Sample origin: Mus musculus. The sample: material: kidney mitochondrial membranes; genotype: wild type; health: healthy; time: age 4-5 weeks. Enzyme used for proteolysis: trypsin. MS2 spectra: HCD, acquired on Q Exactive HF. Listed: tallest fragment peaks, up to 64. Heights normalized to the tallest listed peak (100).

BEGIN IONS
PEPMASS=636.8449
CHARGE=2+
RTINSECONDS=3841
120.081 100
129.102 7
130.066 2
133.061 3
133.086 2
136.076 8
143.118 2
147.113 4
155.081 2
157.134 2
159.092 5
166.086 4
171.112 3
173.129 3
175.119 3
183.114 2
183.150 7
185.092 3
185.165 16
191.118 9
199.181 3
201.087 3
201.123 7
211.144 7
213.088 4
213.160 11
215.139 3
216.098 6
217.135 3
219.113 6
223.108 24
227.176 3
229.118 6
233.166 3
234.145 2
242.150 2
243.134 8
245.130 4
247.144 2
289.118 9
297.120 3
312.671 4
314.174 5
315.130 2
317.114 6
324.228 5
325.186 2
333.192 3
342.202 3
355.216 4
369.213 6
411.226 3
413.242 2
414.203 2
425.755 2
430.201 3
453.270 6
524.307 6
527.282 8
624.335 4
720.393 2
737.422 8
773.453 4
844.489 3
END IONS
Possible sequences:
  IVEANPLLEAFG - high
Modifications: none
Formula: C59H93N13O18
Precursor error: -0.7 ppm
Explained intensity: 67%
Bond coverage: 7 of 11
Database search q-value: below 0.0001
Source protein: Unconventional myosin-VI (Myo6, Q64331)
Measured neutral mass: 1271.675 Da
Cleavage: one end was not made by the enzyme
Order taken from the database: I1-V2, L8-A10, F11-G12
Fragment annotation: {"120.081": "immonium F", "183.150": "int PL-CO", "185.165": "a2", "191.118": "int AF-CO", "199.181": "int LL-CO", "201.087": "int EA", "201.123": "int VE-CO", "211.144": "int PL", "213.160": "b2", "215.139": "int LE-CO", "219.113": "int AF", "223.108": "y2", "227.176": "int LL", "229.118": "int VE", "243.134": "int LE", "297.120": "int EAN-H2O", "314.174": "int LEA", "315.130": "int EAN", "324.228": "int PLL", "325.186": "int NPL", "342.202": "b3", "413.242": "b4", "453.270": "int PLLE", "524.307": "int PLLEA", "527.282": "b5", "624.335": "b6", "720.393": "b7-NH3", "737.422": "b7"}